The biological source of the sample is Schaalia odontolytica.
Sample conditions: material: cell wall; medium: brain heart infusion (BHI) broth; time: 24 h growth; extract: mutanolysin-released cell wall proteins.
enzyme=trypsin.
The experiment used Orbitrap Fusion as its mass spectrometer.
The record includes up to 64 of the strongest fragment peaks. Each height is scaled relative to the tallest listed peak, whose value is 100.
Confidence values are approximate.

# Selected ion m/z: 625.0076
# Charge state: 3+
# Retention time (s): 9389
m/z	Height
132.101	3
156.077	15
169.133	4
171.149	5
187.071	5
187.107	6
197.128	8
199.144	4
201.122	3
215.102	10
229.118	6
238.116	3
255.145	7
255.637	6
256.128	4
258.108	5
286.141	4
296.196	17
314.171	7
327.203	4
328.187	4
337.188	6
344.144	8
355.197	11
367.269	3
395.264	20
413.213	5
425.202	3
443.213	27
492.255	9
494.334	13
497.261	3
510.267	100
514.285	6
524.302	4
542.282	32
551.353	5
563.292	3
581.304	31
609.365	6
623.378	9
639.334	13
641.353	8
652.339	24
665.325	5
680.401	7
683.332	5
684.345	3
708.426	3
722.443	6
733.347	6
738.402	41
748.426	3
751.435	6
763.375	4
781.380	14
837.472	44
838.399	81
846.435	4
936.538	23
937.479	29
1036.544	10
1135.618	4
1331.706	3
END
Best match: VDVEVPVVVVGEAAPGTVH - 99%
Modified residues: none
Chemical formula: C84H137N21O27
Monoisotopic mass: 1871.9993 Da
Explained intensity: 87%
Bond coverage: 16 of 18
Observed mass: 1872.001 Da
Peptide ends: one end was not made by the enzyme
Order taken from the database: V1-D2, G16-T17
Fragment matches: {"156.077": "y1+", "169.133": "int VP-CO", "171.149": "int VV-CO", "187.071": "int GE", "187.107": "a2+", "197.128": "int VP", "199.144": "int VV", "201.122": "int TV", "215.102": "b2+", "229.118": "int VE", "238.116": "int PGT-H2O", "255.145": "y2+", "255.637": "y5++", "256.128": "int PGT", "258.108": "int GEA", "286.141": "int VGE", "296.196": "int VPV", "314.171": "b3+", "328.187": "int VEV", "344.144": "int DVE", "355.197": "int PGTV", "395.264": "int VPVV", "413.213": "y4+", "425.202": "b4-H2O+", "443.213": "b4+", "492.255": "y5-H2O+", "494.334": "int PVVVV", "510.267": "y5+", "514.285": "a5+", "542.282": "b5+", "551.353": "int PVVVVG", "563.292": "y6-H2O+", "581.304": "y6+", "639.334": "b6+", "652.339": "y7+", "738.402": "b7+", "763.375": "y8-H2O+", "781.380": "y8+", "837.472": "b8+", "838.399": "y9+", "936.538": "b9+", "937.479": "y10+", "1036.544": "y11+", "1135.618": "y12+"}